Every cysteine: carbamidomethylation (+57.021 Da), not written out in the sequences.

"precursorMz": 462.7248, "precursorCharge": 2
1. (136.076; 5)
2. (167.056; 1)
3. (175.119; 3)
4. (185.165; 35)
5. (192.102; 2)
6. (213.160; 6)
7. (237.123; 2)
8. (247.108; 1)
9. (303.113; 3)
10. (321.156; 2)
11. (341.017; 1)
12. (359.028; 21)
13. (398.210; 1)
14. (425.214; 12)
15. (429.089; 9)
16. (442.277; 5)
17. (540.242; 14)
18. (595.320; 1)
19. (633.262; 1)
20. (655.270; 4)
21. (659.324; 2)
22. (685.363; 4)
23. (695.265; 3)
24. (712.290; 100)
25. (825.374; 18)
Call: VIGDDSYR
Reliability: secure
Chemical formula: C39H61N11O15
Monoisotopic mass: 923.4349 Da
Intensity explained: 79%
Bond coverage: 6 of 7
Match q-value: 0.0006
Neutral mass: 923.435 Da
Stretches of unproven order: S6-Y7
Peaks accounted for:
175.119 → y1 +R
425.214 → y3 +SY
540.242 → y4 +D
655.270 → y5 +D
712.290 → y6 +G
825.374 → y7 +I
213.160 → b2 +VI
321.156 → y2-NH3
695.265 → y6-NH3
185.165 → a2
136.076 → immonium Y

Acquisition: Species listed for the study: Spodoptera frugiperda and Trichoplusia ni. Experimental condition: strain: High Five; material: cells; extract: tryptic peptides, high pH reversed-phase prefractionated; method: MaxQuant Andromeda peak list, HCD FTMS. enzyme=trypsin. Fragment m/z values are singly charged equivalents where a charge could be assigned, and as recorded otherwise.